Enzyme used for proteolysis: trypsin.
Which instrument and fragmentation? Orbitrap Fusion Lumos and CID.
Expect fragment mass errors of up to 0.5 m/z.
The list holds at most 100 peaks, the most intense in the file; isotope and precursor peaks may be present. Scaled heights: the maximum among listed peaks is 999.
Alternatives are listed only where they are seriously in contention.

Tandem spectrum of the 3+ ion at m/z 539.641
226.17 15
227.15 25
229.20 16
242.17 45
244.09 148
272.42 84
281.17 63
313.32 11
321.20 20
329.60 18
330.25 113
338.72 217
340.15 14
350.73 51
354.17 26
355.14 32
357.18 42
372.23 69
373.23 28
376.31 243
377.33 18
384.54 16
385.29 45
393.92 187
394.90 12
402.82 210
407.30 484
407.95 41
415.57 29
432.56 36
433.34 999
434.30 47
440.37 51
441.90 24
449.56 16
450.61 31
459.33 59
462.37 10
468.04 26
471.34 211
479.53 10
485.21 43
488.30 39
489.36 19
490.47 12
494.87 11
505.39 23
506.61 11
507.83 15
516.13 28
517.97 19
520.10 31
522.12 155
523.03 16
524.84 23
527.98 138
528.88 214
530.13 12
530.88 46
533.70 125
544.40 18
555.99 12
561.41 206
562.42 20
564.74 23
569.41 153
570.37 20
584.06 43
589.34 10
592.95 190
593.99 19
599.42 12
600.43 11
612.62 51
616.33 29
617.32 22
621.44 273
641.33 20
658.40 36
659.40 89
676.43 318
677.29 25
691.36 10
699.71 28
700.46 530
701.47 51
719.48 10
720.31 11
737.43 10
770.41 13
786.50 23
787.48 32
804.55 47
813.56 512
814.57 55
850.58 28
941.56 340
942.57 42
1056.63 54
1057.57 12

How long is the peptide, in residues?
It contains 10 residues.

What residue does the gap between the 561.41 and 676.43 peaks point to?
Observed 115.02, residue mass 115.03, matched to aspartate (D).

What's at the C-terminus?
Residue: lysine (K).

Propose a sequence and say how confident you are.
#1 (tmt)-PLEMLQDQGK(tmt) [99%]

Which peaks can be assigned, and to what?
338.72  y4^2
376.31  y1
377.33  y1+i
393.92  y5-H2O^2
402.82  y5^2
407.30  b5^2
433.34  y2
434.30  y2+i
440.37  b2
459.33  y6^2
471.34  b6^2
524.84  y7^2
528.88  b7^2
533.70  prec-H2O^3
561.41  y3
562.42  y3+i
569.41  b3
570.37  b3+i
592.95  b8^2
621.44  b9^2
658.40  y4-H2O
659.40  y4-NH3
676.43  y4
677.29  y4+i
700.46  b4
701.47  b4+i
786.50  y5-H2O
787.48  y5-NH3
804.55  y5
813.56  b5
814.57  b5+i
941.56  b6
942.57  b6+i
1056.63  b7
1057.57  b7+i

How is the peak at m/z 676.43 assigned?
Ion y4 is the peak at m/z 676.43: the last 4 residues (DQGK), charge 1+.

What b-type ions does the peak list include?
b2, b3, b4, b5, b6, b7, b8 and b9.

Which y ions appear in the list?
y1, y2, y3, y4, y5, y6 and y7.

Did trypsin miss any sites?
No missed sites.